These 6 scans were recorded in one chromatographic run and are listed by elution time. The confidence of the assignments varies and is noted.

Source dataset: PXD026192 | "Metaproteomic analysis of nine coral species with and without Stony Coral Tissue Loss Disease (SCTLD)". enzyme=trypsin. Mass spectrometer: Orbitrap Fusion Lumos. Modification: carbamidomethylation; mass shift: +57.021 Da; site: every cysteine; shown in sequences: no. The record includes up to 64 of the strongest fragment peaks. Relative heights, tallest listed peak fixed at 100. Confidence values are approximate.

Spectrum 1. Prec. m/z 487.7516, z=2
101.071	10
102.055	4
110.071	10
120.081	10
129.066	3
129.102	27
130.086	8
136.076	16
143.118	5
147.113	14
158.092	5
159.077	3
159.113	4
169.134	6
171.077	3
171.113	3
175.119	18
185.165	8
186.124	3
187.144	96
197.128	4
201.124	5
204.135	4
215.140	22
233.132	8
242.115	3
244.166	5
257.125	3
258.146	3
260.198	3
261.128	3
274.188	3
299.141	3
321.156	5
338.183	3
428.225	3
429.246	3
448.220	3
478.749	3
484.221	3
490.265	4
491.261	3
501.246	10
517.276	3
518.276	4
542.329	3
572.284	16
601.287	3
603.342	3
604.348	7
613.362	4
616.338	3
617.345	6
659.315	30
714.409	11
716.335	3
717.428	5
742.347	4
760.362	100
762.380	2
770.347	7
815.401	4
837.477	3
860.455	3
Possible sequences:
* TLTSAYYR | firm, 99%
Ion assignments: 760.362 -> y6, 187.144 -> a2, 659.315 -> y5, 215.140 -> b2, 175.119 -> y1, 572.284 -> y4, 136.076 -> immonium Y, 501.246 -> y3, 321.156 -> y2-NH3, 158.092 -> y1-NH3, 197.128 -> b2-H2O, 742.347 -> y6-H2O, 478.749 -> parent-H2O++, 338.183 -> y2, 484.221 -> y3-NH3, 159.077 -> int. SA, 428.225 -> y7-H2O++

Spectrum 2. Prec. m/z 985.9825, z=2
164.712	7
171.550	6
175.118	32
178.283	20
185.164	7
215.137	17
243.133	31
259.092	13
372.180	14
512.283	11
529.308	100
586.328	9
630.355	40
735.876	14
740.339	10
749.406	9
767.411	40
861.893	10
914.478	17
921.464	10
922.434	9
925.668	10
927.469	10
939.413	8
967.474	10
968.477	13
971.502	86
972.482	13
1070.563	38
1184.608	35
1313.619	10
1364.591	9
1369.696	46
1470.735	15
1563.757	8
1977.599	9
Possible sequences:
* LEEETGQNVGFHTPGSLR | firm, 99%
Ion assignments: 529.308 -> y5, 971.502 -> y9, 1369.696 -> y13, 767.411 -> y7, 630.355 -> y6, 1070.563 -> y10, 1184.608 -> y11, 175.118 -> y1, 243.133 -> b2, 914.478 -> y8, 215.137 -> a2, 1470.735 -> y14, 372.180 -> b3, 735.876 -> y14++, 259.092 -> int. EE, 512.283 -> y5-NH3, 749.406 -> y7-H2O

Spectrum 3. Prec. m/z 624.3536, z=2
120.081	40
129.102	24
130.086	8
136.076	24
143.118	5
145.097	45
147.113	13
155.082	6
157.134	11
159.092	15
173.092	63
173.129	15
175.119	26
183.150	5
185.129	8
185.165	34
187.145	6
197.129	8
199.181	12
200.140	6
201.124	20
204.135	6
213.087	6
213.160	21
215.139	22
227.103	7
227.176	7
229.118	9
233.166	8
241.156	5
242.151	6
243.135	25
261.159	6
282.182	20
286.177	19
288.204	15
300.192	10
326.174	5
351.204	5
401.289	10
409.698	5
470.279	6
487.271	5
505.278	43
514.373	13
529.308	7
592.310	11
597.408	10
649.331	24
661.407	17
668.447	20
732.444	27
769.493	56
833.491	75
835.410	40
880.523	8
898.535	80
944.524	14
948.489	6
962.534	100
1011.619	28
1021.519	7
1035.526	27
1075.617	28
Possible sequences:
* TAIETAM(ox)LLLR | firm, 99%
Ion assignments: 962.534 -> y8, 898.535 -> y8-CH4SO, 833.491 -> y7, 173.092 -> b2, 769.493 -> y7-CH4SO, 145.097 -> a2, 1011.619 -> y9-CH4SO, 1075.617 -> y9, 732.444 -> y6, 175.119 -> y1, 668.447 -> y6-CH4SO, 286.177 -> b3, 661.407 -> y5, 288.204 -> y2, 944.524 -> y8-H2O, 514.373 -> y4, 401.289 -> y3, 597.408 -> y5-CH4SO, 529.308 -> y9-H2O++, 155.082 -> b2-H2O

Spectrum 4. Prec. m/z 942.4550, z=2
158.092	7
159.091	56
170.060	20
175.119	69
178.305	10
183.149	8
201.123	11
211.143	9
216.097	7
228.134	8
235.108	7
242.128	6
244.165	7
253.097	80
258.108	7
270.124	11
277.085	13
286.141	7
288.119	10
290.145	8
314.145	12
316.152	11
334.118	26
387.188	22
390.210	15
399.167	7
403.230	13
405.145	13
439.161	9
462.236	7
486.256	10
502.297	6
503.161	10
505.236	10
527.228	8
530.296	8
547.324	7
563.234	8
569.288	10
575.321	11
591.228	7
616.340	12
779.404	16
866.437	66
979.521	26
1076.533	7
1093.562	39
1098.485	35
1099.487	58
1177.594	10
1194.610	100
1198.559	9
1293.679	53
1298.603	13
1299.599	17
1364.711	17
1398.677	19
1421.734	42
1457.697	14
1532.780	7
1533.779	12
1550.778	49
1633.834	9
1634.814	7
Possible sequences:
* WM(ox)EGAVTNISYNVLDR | firm, 99%
Ion assignments: 1194.610 -> y10, 175.119 -> y1, 866.437 -> y7, 159.091 -> immonium W, 1293.679 -> y11, 1550.778 -> y14, 1421.734 -> y13, 1093.562 -> y9, 979.521 -> y8, 334.118 -> b2, 1364.711 -> y12, 779.404 -> y6, 403.230 -> y3, 277.085 -> int. M(ox)E, 405.145 -> int. M(ox)EGA, 1533.779 -> y14-H2O 13C, 616.340 -> y5, 201.123 -> int. VT, 270.124 -> b2-CH4SO, 1177.594 -> y10-NH3, 228.134 -> int. NI, 290.145 -> y2, 216.097 -> int. TN, 1532.780 -> y14-H2O, 258.108 -> int. EGA, 158.092 -> y1-NH3, 399.167 -> b3-CH4SO, 591.228 -> b5, 1076.533 -> y9-NH3, 502.297 -> y4

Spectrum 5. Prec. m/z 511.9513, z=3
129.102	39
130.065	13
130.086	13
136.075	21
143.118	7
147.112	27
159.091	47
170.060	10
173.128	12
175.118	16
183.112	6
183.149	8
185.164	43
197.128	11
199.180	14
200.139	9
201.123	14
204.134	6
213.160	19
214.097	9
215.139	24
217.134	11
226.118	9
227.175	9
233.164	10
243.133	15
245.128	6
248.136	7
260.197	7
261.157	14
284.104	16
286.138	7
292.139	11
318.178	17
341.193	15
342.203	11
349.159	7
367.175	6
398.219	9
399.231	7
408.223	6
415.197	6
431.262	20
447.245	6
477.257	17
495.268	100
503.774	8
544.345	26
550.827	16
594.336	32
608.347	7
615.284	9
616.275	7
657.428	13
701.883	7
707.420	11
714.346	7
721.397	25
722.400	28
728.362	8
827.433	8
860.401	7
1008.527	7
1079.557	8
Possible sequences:
* VLEIADWVIPGHGK | tentative, 50%
* VLELADWVIPGHGK | tentative, 50%
I/L variants: identical fragment masses.
Ion assignments (first sequence): 495.268 -> y5, 159.091 -> immonium W, 185.164 -> a2, 129.102 -> y1-H2O, 147.112 -> y1, 213.160 -> b2, 341.193 -> y3, 130.086 -> y1-NH3, 707.420 -> y7, 292.139 -> int. PGH, 342.203 -> b3, 398.219 -> y4, 1079.557 -> y10, 827.433 -> b7, 248.136 -> y5++, 608.347 -> y6, 1008.527 -> y9, 204.134 -> y2

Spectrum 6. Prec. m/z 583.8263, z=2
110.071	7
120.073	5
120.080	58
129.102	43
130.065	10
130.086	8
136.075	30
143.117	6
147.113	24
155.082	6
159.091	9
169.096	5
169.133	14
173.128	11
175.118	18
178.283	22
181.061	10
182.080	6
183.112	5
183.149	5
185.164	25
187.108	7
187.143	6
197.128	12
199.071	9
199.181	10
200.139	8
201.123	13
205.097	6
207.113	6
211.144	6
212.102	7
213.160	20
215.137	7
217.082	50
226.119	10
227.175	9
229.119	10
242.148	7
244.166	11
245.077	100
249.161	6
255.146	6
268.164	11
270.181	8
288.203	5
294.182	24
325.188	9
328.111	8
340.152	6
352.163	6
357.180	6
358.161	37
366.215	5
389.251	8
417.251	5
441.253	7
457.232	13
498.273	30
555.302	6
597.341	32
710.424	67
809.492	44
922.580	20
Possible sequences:
* DELVIVGFFK | firm, 99%
Ion assignments: 245.077 -> b2, 710.424 -> y6, 120.080 -> immonium F, 217.082 -> a2, 809.492 -> y7, 129.102 -> y1-H2O, 358.161 -> b3, 597.341 -> y5, 498.273 -> y4, 185.164 -> int. LV-CO, 147.113 -> y1, 294.182 -> y2, 922.580 -> y8, 213.160 -> int. LV, 457.232 -> b4, 270.181 -> int. IVG, 130.086 -> y1-NH3, 441.253 -> y3, 352.163 -> int. GFF, 340.152 -> b3-H2O, 205.097 -> int. GF, 417.251 -> int. IVGF